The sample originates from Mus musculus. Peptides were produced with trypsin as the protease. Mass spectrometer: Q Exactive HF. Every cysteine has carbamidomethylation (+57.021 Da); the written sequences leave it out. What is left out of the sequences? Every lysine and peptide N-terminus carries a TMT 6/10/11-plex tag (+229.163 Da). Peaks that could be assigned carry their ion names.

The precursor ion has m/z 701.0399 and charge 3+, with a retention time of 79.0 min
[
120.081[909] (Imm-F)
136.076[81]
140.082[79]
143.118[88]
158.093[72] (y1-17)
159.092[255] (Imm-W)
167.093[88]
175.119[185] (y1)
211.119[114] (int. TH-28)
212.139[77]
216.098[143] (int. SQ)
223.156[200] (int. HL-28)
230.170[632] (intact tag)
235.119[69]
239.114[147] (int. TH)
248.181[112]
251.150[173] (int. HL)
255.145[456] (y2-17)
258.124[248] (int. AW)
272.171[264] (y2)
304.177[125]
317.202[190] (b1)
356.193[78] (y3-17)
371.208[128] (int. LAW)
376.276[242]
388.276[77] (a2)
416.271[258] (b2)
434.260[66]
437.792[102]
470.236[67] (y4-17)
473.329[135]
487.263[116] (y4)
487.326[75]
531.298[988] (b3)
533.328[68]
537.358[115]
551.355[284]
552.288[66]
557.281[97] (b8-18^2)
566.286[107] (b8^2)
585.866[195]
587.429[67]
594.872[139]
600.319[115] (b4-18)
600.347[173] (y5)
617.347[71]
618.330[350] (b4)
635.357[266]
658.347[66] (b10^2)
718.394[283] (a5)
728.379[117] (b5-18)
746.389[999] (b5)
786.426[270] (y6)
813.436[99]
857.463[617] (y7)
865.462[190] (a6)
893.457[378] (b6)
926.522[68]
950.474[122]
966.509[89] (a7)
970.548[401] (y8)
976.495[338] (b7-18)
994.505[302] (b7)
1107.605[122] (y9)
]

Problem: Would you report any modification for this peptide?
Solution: No reportable modification.

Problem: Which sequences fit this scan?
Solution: SVDSQFTHLAWINTPR (prob. 99%)

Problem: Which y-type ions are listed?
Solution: y1, y2, y4, y5, y6, y7, y8 and y9.